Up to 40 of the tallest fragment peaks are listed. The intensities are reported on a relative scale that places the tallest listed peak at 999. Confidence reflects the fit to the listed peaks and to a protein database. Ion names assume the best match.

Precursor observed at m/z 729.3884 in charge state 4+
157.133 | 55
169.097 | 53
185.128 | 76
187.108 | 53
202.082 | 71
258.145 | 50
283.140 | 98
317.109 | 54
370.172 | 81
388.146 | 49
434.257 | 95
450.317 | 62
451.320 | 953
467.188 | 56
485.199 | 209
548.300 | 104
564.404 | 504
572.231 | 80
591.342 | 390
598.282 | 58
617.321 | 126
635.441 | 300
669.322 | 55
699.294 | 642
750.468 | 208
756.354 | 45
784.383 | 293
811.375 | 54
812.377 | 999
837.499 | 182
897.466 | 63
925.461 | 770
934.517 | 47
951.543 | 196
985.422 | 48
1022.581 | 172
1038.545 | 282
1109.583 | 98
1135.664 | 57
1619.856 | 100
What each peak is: internal LA-CO = 157.133; internal PA = 169.097; internal LA = 185.128; internal VS = 187.108; internal NS = 202.082; internal AVS = 258.145; internal PAN = 283.140; internal NSD = 317.109; internal SPAN = 370.172; internal ANSD = 388.146; b1 = 434.257; y1 = 451.320; internal PANSD = 485.199; b2 = 548.300; y2 = 564.404; internal PANSDL = 598.282; y3 = 635.441; b3 = 699.294; y4 = 750.468; a4 = 784.383; b4 = 812.377; y5 = 837.499; a5 = 897.466; b5 = 925.461; y6-NH3 = 934.517; y6 = 951.543; y7 = 1022.581; b6 = 1038.545; b7 = 1109.583; y8 = 1135.664; y13 = 1619.856
Likeliest peptide: (+304.21)-ENC(+47.98)LILAVSPANSDLANSDALK(+304.21)
P(correct): 90%
Runners-up: none
Molecular formula: C111[13C]14H210N28[15N]4O44S | Monoisotopic mass: 2913.5250 Da | Share of listed intensity explained: 88% | Cleavages seen: 16 of 21 | Taxon: Rattus norvegicus | Precursor neutral mass: 2913.524 Da | Residues the ladder does not order: V8-S9, P10-D14

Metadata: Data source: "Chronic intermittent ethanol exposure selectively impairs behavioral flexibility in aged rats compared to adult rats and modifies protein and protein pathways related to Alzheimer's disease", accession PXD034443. Organism of origin: Rattus norvegicus. Hippocampus homogenized in 8 M urea/HEPES by sonication, reduced with TCEP, alkylated with iodoacetamide, trypsin digested; TMTpro labelled, fractionated, phosphopeptides enriched for phospho runs; analysed on Q Exactive HF. Conditions of this sample: material: hippocampus; time: young adult (8 weeks old at start); tmt mix: ethanol gavage and water gavage rats; fraction: 22. Proteins were subjected to digestion with trypsin. The instrument in this experiment was Q Exactive HF.